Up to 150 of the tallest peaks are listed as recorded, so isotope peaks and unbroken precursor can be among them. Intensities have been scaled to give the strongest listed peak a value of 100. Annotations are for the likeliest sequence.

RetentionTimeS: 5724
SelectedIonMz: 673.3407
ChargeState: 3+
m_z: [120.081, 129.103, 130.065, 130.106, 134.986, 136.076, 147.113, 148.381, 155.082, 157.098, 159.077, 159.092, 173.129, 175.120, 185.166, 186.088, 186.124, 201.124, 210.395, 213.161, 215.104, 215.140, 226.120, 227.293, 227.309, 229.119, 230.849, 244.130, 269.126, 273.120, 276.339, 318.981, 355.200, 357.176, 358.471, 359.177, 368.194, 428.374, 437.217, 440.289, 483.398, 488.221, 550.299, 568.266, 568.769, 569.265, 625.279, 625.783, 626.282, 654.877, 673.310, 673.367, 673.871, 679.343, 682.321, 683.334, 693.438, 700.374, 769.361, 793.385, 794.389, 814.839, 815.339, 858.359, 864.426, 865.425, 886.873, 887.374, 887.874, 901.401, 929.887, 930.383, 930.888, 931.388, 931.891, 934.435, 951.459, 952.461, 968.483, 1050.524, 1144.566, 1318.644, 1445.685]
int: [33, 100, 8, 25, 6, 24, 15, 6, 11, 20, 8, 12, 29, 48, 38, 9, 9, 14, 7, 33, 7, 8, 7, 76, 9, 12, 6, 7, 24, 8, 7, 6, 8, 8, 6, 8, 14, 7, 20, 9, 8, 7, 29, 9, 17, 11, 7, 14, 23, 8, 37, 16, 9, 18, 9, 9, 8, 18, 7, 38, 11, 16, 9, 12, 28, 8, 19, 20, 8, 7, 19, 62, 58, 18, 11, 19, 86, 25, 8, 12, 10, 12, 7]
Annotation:
175.120  y1
437.217  y3
550.299  y4
679.343  y5
793.385  y6
864.426  y7
951.459  y8
1050.524  y9
1318.644  y12
213.161  b2
440.289  b4
700.374  b6
968.483  b9
273.120  y2-NH3
934.435  y8-NH3
185.166  a2
269.126  PGN internal
357.176  NEI internal
359.177  LNM internal
368.194  PGNV internal
488.221  LNME internal
120.081  imm F
794.389  y6 isotope
865.425  y7 isotope
952.461  y8 isotope
Match: IVLNMEPGNVSANEIFDR
ID confidence: high, 99%
Formula: C87H140N24O29S
Calculated monoisotopic mass: 2016.9939 Da
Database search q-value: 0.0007

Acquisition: Biological source: Arabidopsis thaliana. Sample conditions: strain: Col-0; material: seedlings, 7-day-old; extract: streptavidin pull-down of biotinylated proteins, on-bead trypsin digest. The sample was digested using trypsin. MS/MS on Orbitrap Exploris 480, fragmentation by HCD.